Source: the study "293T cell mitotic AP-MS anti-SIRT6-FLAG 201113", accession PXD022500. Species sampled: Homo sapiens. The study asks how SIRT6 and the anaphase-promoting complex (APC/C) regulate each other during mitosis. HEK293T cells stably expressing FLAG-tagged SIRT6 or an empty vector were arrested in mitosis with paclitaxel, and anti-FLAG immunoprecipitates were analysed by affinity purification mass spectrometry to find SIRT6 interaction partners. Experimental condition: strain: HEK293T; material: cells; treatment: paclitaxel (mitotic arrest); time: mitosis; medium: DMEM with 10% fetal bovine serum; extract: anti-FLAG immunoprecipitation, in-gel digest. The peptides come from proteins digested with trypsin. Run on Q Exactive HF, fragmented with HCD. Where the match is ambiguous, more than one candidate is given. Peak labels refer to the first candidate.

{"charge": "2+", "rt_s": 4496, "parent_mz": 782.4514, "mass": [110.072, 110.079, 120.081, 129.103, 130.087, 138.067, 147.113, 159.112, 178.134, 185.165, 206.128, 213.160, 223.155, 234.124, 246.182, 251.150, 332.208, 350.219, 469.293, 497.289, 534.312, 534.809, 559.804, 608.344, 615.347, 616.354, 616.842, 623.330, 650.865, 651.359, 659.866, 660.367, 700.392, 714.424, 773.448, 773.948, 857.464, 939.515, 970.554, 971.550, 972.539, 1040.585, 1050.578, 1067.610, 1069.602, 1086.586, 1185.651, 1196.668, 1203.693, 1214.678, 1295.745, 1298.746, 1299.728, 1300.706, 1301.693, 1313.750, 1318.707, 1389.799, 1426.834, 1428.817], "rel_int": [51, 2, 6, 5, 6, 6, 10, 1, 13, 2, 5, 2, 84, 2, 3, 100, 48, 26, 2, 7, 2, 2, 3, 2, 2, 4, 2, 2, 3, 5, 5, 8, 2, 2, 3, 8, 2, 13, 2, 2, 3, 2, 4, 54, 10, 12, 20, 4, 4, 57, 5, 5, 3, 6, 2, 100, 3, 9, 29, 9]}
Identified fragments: 147.113 is y1, 246.182 is y2, 857.464 is y7, 970.554 is y8, 1067.610 is y9, 534.312 is y9++, 1214.678 is y10, 1313.750 is y11, 1426.834 is y12, 251.150 is b2, 350.219 is b3, 497.289 is b4, 559.804 is b9++, 616.354 is b10++, 1318.707 is b11, 659.866 is b11++, 129.103 is y1-H2O, 130.087 is y1-NH3, 1050.578 is y9-NH3, 1196.668 is y10-H2O, 1295.745 is y11-H2O, 332.208 is b3-H2O, 1300.706 is b11-H2O, 650.865 is b11-H2O++, 700.392 is b12-H2O++, 223.155 is a2, 469.293 is a4, 773.448 is parent-H2O++, 773.948 is parent-NH3++, 185.165 is int(LV-CO), 213.160 is int(LV), 110.072 is Imm-H, 120.081 is Imm-F, 534.809 is y9++ isotope, 971.550 is y8 isotope
Possible sequences:
1. HLVFPLLEFLSVK and a sodium ion in place of a proton (+21.982 Da), position not fixed by the fragments: 90%
Taxon: Homo sapiens
Neutral mass: 1562.888 Da